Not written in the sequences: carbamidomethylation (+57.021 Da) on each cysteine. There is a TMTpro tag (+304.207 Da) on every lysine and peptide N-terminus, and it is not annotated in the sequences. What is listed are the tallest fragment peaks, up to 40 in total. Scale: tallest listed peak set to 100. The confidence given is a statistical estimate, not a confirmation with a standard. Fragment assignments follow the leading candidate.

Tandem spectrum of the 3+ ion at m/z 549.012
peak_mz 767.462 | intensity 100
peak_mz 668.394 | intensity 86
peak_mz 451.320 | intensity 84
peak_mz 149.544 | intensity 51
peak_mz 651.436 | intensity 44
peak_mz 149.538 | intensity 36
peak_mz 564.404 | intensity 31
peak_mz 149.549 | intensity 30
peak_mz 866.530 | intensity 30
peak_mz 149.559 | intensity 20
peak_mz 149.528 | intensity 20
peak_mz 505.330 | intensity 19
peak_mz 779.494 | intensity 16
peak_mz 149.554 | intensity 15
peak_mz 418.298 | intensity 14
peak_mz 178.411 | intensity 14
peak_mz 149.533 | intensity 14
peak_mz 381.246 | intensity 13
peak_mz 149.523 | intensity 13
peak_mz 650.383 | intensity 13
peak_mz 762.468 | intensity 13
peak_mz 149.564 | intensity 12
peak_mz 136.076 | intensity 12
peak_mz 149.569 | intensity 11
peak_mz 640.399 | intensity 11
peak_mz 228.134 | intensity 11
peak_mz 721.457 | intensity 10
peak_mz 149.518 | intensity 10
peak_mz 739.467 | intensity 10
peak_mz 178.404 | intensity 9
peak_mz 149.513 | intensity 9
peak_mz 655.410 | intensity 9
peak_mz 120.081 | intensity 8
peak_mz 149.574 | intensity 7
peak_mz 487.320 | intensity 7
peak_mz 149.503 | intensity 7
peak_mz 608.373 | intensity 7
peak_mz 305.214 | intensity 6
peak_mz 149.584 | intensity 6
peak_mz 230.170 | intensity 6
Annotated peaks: 451.32: y1 +K, 564.40: y2 +L, 651.44: y3 +S, 779.49: y4 +Q, 418.30: b1 +I, 505.33: b2 +S, 668.39: b3 +Y, 767.46: b4 +V, 866.53: b5 +V, 762.47: y4-NH3, 381.25: y4-H2O²⁺, 487.32: b2-H2O, 650.38: b3-H2O, 640.40: a3, 739.47: a4, 228.13: int(VQ), 136.08: immonium Y, 305.21: cleaved tag
Top candidate: ISYVVQSLK 0.99
Molecular formula: C64[13C]14H131N13[15N]4O20 | Calculated mass: 1644.0107 Da | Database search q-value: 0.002 | Protein: Ubiquitin carboxyl-terminal hydrolase 1 (USP1, O94782) | Protein's organism: Homo sapiens | Precursor neutral mass: 1644.014 Da | Stretches of unproven order: none

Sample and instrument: The biological source of the sample is Homo sapiens. Proteolytic enzyme: trypsin. Acquisition: HCD on Orbitrap Fusion Lumos.